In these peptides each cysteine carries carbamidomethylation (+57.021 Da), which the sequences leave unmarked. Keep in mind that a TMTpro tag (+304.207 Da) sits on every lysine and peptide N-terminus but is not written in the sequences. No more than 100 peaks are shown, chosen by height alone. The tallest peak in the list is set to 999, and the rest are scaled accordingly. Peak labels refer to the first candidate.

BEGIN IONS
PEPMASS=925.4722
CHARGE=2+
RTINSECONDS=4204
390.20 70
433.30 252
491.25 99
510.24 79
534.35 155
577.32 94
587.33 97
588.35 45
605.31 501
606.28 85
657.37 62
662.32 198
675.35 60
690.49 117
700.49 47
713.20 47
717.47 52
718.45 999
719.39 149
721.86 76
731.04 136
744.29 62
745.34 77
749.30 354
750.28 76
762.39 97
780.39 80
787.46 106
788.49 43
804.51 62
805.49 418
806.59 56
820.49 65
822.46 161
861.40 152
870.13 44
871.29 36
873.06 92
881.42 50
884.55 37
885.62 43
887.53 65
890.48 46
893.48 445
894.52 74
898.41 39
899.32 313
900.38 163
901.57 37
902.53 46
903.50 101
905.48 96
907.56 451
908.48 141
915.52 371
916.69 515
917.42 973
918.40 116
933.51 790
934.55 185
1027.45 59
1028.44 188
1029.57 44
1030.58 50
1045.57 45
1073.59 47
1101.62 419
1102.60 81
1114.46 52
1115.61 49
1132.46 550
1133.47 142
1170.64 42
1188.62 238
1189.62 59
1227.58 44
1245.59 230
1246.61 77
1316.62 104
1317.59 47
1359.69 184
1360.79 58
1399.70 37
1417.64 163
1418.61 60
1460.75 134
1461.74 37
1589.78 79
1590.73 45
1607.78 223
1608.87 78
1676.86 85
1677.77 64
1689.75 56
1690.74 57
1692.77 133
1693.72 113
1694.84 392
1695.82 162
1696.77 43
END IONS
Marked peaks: 390.20: y3; 491.25: y4; 662.32: y6; 749.30: y7; 917.42: y9; 1045.57: y10; 1132.46: y11; 1245.59: y12; 1316.62: y13; 1417.64: y14; 433.30: b1; 534.35: b2; 718.45: b4; 805.49: b5; 933.51: b6; 1030.58: b7; 1101.62: b8; 1188.62: b9; 1359.69: b11; 1460.75: b12; 1607.78: b13; 1694.84: b14; 1027.45: y10-H2O; 1028.44: y10-NH3; 1114.46: y11-H2O; 1399.70: y14-H2O; 587.33: b3-H2O; 787.46: b5-H2O; 915.52: b6-H2O; 1170.64: b9-H2O; 1589.78: b13-H2O; 1676.86: b14-H2O; 577.32: a3; 690.49: a4; 905.48: a6; 1073.59: a8; 605.31: b3 or y5; 916.69: precursor-H2O²⁺; 719.39: b4 isotope; 750.28: y7 isotope; 806.59: b5 isotope; 918.40: y9 isotope; 934.55: b6 isotope; 1029.57: y10-NH3 isotope; 1102.60: b8 isotope; 1133.47: y11 isotope; 1189.62: b9 isotope; 1246.61: y12 isotope; 1317.59: y13 isotope; 1360.79: b11 isotope; 1418.61: y14 isotope; 1461.74: b12 isotope; 1608.87: b13 isotope; 1695.82: b14 isotope
Top candidate: QTAISQPASGNTFSH - near certain, 99%
Calculated mass: 1848.9291 Da | Precursor mass error: +0.4 ppm | Intensity explained: 72% | Cleavages seen: 13 of 14 | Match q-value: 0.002 | Organism: Homo sapiens | Cleavage: one end was not made by the enzyme | Residues whose order the peaks leave open: G10-N11

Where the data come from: The sample was obtained from Homo sapiens. Sample conditions: strain: HEK293; material: streptavidin pulldown of cell lysate; extract: biotinylated proteins (BASU proximity labelling, streptavidin enrichment); mixed conditions: ZIKV sfRNA-BoxB or control RNA motif, Zika virus or mock infection. The sample was digested using trypsin. The instrument was Q Exactive HF, and the fragmentation method was CID. MS2 resolution: low (0.5 m/z tolerance).